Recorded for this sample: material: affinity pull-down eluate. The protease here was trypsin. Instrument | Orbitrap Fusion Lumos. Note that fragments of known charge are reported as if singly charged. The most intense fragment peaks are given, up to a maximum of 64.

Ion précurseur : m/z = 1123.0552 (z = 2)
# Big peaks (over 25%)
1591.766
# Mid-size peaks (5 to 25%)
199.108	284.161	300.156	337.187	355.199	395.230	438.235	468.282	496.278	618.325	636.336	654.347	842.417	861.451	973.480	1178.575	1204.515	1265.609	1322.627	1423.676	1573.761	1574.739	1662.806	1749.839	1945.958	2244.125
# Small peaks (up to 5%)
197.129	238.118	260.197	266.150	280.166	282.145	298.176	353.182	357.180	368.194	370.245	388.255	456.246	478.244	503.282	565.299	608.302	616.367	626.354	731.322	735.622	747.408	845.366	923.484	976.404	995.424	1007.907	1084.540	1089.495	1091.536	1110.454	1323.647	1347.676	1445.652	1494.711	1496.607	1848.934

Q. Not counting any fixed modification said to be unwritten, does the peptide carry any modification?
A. No reportable modification.

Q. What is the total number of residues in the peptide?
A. The peptide is 22 residues long.

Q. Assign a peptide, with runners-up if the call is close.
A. TPTPVSAPATGSSTENMLDQLK 99%

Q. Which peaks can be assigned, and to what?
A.
| m/z | ion |
|---|---|
| 197.13 | internal PV |
| 199.11 | b2 |
| 260.20 | y2 |
| 266.15 | internal PVS-H2O |
| 280.17 | internal TPV-H2O |
| 282.15 | b3-H2O |
| 284.16 | internal PVS |
| 298.18 | internal TPV |
| 300.16 | b3 |
| 355.20 | internal PVSA |
| 357.18 | internal LDQ |
| 370.25 | y3-H2O |
| 388.26 | y3 |
| 395.23 | internal PTPV |
| 468.28 | a5 |
| 496.28 | b5 |
| 503.28 | y4 |
| 565.30 | b6-H2O |
| 616.37 | y5 |
| 626.35 | a7 |
| 636.34 | b7-H2O |
| 654.35 | b7 |
| 747.41 | y6 |
| 861.45 | y7 |
| 923.48 | b10 |
| 973.48 | y19++ |
| 1091.54 | y9 |
| 1178.58 | y10 |
| 1265.61 | y11 |
| 1322.63 | y12 |
| 1423.68 | y13 |
| 1494.71 | y14 |
| 1573.76 | y15-H2O |
| 1574.74 | y15-NH3 |
| 1591.77 | y15 |
| 1662.81 | y16 |
| 1749.84 | y17 |
| 1945.96 | y19 |